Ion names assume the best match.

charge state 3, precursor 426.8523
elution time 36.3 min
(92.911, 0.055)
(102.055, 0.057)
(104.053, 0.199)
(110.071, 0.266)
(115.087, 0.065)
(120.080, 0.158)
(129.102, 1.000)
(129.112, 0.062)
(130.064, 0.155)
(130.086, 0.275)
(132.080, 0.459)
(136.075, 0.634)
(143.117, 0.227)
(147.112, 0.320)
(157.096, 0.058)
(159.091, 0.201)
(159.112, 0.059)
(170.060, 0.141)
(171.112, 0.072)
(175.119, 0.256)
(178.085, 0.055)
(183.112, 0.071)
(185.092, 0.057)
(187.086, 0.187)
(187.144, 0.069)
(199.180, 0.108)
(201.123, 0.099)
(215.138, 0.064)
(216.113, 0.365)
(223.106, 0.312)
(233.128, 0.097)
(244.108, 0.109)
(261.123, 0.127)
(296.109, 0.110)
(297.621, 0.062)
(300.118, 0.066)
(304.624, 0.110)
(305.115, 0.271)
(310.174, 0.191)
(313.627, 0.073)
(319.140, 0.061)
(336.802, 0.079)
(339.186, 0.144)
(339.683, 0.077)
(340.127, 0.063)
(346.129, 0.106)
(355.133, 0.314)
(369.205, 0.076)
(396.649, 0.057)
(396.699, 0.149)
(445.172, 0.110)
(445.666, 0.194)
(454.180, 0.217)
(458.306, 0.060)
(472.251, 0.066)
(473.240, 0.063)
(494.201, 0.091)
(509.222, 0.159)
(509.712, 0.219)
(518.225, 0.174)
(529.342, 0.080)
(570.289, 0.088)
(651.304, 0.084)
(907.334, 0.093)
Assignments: y1-H2O = 129.102 | y1-NH3 = 130.086 | imm Y = 136.075 | y1 = 147.112 | imm W = 159.091 | a2 = 216.113 | b2 = 244.108 | y2 = 310.174 | b6-H2O 2+ = 346.129 | b6 2+ = 355.133 | y6-H2O 2+ = 396.649 | y7-H2O 2+ = 445.172 | y7-NH3 2+ = 445.666 | y7 2+ = 454.180 | y3 = 473.240 | y8-H2O 2+ = 509.222 | y8-NH3 2+ = 509.712 | y8 2+ = 518.225 | y4 = 570.289 | y7 = 907.334
Candidates:
- GWKPSDPYYK plus a calcium ion in place of two protons (+37.947 Da), site not determined: fairly high, 90%

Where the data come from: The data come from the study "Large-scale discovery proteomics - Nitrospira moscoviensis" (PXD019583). Taxonomy: Nitrospira moscoviensis. The sample: run type: fraction series; strain: M-1; genome: NZ_CP011801.1; material: cells; medium: NOB mineral salts medium with nitrite; setting: membrane bioreactor, steady state; extract: soluble protein fraction, high pH reversed-phase fractionated; fraction: high pH fraction 3. Proteolysis: trypsin. Data were collected on Q Exactive.